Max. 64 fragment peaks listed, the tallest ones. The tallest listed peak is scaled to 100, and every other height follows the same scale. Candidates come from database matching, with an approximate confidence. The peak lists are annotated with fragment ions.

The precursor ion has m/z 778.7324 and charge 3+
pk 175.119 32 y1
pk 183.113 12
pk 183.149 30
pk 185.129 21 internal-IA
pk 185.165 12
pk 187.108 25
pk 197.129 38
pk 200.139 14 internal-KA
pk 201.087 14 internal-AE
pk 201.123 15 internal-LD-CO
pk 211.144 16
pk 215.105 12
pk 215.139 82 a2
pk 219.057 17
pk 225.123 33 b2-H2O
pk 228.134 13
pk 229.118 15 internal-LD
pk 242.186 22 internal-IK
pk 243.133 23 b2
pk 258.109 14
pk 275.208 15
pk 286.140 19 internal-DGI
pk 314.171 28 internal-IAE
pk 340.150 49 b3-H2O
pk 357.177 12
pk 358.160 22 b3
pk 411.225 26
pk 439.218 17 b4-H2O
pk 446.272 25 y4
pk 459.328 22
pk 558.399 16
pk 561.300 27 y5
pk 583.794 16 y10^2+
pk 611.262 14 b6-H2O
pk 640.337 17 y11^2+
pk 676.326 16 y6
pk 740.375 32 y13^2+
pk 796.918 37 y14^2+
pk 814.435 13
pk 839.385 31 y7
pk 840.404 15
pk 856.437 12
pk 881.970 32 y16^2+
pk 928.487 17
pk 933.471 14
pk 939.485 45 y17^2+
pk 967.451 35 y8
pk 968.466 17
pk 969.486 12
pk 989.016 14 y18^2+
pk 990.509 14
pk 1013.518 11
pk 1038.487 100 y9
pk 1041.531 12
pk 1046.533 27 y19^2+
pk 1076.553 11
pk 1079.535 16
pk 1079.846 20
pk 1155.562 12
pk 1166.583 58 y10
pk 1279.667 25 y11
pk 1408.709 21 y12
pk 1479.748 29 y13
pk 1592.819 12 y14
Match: ELDVDGIIAEIKAQYDDIASR (99%)
Mods: none
Formula: C101H164N26O37
Precursor error: +0.1 ppm
Explained intensity: 68%
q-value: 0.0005
Observed mass: 2333.175 Da

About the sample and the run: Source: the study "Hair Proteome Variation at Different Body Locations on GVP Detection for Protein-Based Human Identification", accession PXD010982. The sample originates from Homo sapiens. enzyme=trypsin. Instrument and fragmentation method: Q Exactive, HCD.